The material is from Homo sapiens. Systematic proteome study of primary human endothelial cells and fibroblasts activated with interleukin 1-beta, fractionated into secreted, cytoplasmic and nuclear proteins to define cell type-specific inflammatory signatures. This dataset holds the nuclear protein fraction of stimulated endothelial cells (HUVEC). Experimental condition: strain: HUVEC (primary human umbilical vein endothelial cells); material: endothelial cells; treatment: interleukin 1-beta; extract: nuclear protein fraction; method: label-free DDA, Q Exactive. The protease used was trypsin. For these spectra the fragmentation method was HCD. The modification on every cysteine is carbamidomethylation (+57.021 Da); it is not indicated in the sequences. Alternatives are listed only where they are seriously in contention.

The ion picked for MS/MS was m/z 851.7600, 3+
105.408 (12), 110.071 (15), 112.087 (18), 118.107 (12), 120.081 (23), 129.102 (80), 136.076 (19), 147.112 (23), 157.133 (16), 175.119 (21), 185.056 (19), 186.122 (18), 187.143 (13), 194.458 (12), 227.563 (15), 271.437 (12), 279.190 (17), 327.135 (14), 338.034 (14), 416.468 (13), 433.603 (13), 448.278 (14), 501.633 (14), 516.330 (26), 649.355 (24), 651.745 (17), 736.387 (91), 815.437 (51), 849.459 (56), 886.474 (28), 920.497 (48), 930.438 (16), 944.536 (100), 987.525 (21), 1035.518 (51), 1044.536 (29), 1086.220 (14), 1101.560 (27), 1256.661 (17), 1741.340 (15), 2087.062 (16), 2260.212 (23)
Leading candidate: VLFRPSDTANSSNQDALSSNTSLK via the M+1 peak
Match confidence: 90%
Modifications: none; Intensity explained: 50%; Bond coverage: 11 of 23; Source protein: ER membrane protein complex subunit 5 (MMGT1, Q8N4V1); Residues: 99-122; Species: Homo sapiens; Observed mass: 2552.258 Da (M+1 peak)
Ion assignments: y1 = 147.112 | y4 = 448.278 | y6 = 649.355 | y7 = 736.387 | y8 = 849.459 | y9 = 920.497 | y10 = 1035.518 | b4 = 516.330 | b7 = 815.437 | b9 = 987.525 | b10 = 1101.560 | y1-H2O = 129.102 | imm. R-NH3 = 112.087 | imm. F = 120.081